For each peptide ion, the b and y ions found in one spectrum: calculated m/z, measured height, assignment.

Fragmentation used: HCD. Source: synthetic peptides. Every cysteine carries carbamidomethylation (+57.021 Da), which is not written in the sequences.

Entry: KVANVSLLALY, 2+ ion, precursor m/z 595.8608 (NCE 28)
(182.081, 280) (y1);(295.165, 240) (y2);(356.721, 40) (b7++);(366.202, 20) (y3);(413.263, 180) (b8++);(448.782, 110) (b9++);
(512.319, 50) (b5);(599.351, 30) (b6);(712.435, 230) (b7);(825.519, 310) (b8);(896.556, 999) (b9);(1009.640, 260) (b10)

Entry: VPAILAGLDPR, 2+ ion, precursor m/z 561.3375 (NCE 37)
(175.119, 70) (y1);(197.128, 70) (b2);(268.166, 120) (b3);(272.172, 999) (y2);(381.250, 50) (b4);(494.334, 10) (b5);
(557.304, 30) (y5);(628.341, 60) (y6);(741.425, 70) (y7);(854.509, 30) (y8);(925.547, 40) (y9)

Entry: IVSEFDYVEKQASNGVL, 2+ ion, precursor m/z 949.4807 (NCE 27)
(132.102, 110) (y1);(213.160, 999) (b2);(231.170, 150) (y2);(288.192, 70) (y3);(300.192, 270) (b3);(402.235, 30) (y4);
(429.234, 280) (b4);(489.267, 100) (y5);(560.304, 40) (y6);(576.303, 110) (b5);(669.832, 70) (b11++);(688.362, 90) (y7);
(691.330, 310) (b6);(705.351, 70) (b12++);(748.867, 40) (b13++);(805.888, 70) (b14++);(816.457, 370) (y8);(834.399, 969) (b15++);
(854.393, 330) (b7);(883.933, 60) (b16++);(945.500, 480) (y9);(953.461, 180) (b8);(1044.568, 350) (y10);(1082.504, 150) (b9);
(1207.632, 230) (y11);(1210.599, 50) (b10);(1322.659, 290) (y12);(1338.658, 260) (b11);(1409.695, 300) (b12);(1469.727, 180) (y13);
(1496.727, 110) (b13);(1598.770, 60) (y14);(1667.791, 80) (b15);(1685.802, 180) (y15)

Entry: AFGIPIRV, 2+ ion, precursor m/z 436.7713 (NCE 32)
(219.113, 230) (b2);(242.666, 40) (y4++);(274.187, 20) (y2);(276.134, 360) (b3);(387.271, 20) (y3);(484.324, 999) (y4);
(597.408, 40) (y5);(654.430, 649) (y6);(801.498, 30) (y7)

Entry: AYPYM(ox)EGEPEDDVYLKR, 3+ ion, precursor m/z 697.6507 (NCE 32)
(175.119, 330) (y1);(235.108, 210) (b2);(290.184, 160) (y4++);(303.214, 150) (y2);(332.160, 40) (b3);(339.719, 200) (y5++);
(397.232, 130) (y6++);(416.298, 300) (y3);(454.745, 150) (y7++);(519.267, 20) (y8++);(567.793, 999) (y9++);(579.361, 779) (y4);
(660.825, 130) (y11++);(678.430, 360) (y5);(725.346, 130) (y12++);(793.457, 360) (y6);(798.864, 280) (y13++);(880.396, 170) (y14++);
(908.484, 450) (y7);(928.922, 300) (y15++);(1037.526, 200) (y8);(1134.579, 909) (y9);(1263.622, 70) (y10);(1320.643, 150) (y11);
(1449.686, 80) (y12);(1596.721, 30) (y13)

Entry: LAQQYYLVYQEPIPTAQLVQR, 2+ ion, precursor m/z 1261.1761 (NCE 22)
(175.119, 140) (y1);(303.178, 150) (y2);(402.246, 140) (y3);(515.330, 100) (y4);(604.309, 140) (b5);(643.389, 80) (y5);
(767.372, 250) (b6);(880.456, 280) (b7);(912.526, 999) (y8);(979.525, 829) (b8);(1122.663, 969) (y10);(1142.588, 260) (b9);
(1251.706, 519) (y11);(1270.647, 370) (b10);(1379.764, 360) (y12);(1399.689, 539) (b11);(1542.828, 889) (y13);(1609.826, 340) (b13);
(1641.896, 280) (y14);(1754.980, 150) (y15);(1918.043, 140) (y16)